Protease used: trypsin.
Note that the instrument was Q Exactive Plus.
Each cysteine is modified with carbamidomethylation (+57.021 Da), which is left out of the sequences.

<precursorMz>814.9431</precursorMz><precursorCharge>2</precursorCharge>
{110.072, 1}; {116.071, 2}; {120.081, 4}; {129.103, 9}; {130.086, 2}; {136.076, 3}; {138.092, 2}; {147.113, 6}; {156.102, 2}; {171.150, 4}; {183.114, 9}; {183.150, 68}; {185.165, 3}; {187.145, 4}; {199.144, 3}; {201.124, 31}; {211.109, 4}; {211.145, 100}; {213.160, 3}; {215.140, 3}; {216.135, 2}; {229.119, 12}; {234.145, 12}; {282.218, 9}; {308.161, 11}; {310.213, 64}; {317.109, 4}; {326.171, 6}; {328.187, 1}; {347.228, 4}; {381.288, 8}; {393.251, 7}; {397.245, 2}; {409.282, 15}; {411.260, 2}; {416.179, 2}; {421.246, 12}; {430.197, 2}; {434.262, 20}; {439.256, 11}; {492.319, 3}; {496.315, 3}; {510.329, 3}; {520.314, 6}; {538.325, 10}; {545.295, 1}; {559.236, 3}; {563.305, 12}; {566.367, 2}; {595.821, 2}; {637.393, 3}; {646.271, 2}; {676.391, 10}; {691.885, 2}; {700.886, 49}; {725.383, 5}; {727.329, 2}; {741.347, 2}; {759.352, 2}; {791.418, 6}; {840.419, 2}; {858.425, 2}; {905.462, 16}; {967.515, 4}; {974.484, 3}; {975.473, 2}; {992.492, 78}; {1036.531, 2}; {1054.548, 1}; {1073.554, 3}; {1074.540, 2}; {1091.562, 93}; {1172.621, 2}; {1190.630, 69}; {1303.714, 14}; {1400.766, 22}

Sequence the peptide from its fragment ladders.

The precursor at m/z 814.9431 with charge 2+ has a neutral mass of 1627.872 Da.

The y series is read from the C-terminus and starts from water plus a proton (19.018):
y1 147.113: +128.095 = K
y2 234.145: +87.032 = S
y3 347.228: +113.083 = L/I
y4 434.262: +87.034 = S
y5 563.305: +129.043 = E
y6 676.391: +113.086 = L/I
y7 791.418: +115.027 = D
y8 905.462: +114.044 = N
y9 992.492: +87.030 = S
y10 1091.562: +99.070 = V
y11 1190.630: +99.068 = V
y12 1303.714: +113.084 = L/I
y13 1400.766: +97.052 = P
From the last y ion to the whole peptide (MH+): 228.11 = possibly D + L/I, or E + V, or M + P (order not shown)

From the N-terminus, the b series, with one proton (1.007) as its origin:
b2 229.119: +228.112 = possibly D + L/I, or E + V, or M + P (order not shown)
b3 326.171: +97.052 = P
b4 439.256: +113.085 = L/I
b5 538.325: +99.069 = V
b6 637.393: +99.068 = V

So far the sequence reads {228.112}PLVVSNDLESLSK, with masses in place of the unread parts. Read L as L or I.

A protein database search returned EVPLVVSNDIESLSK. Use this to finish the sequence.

228.112 = EV (calculated 228.111)
Peptide mass: 1627.867 Da (calculated).

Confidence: 99%
Labelled peaks: 147.113 [y1] | 234.145 [y2] | 347.228 [y3] | 434.262 [y4] | 563.305 [y5] | 676.391 [y6] | 791.418 [y7] | 905.462 [y8] | 992.492 [y9] | 1091.562 [y10] | 1190.630 [y11] | 595.821 [y11++] | 1303.714 [y12] | 1400.766 [y13] | 700.886 [y13++] | 229.119 [b2] | 326.171 [b3] | 439.256 [b4] | 538.325 [b5] | 637.393 [b6] | 129.103 [y1-H2O] | 130.086 [y1-NH3] | 216.135 [y2-H2O] | 545.295 [y5-H2O] | 974.484 [y9-H2O] | 975.473 [y9-NH3] | 1073.554 [y10-H2O] | 1074.540 [y10-NH3] | 1172.621 [y11-H2O] | 691.885 [y13-H2O++] | 211.109 [b2-H2O] | 308.161 [b3-H2O] | 421.246 [b4-H2O] | 520.314 [b5-H2O] | 201.124 [a2] | 411.260 [a4] | 510.329 [a5] | 171.150 [VV-CO internal] | 183.150 [PL-CO internal] | 185.165 [LV-CO internal] | 199.144 [VV internal] | 211.145 [PL internal] | 213.160 [LV internal] | 310.213 [VPL internal] | 317.109 [SND internal] | 409.282 [VPLV internal] | 416.179 [VSND internal] | 430.197 [SNDI internal] | 496.315 [PLVVS internal]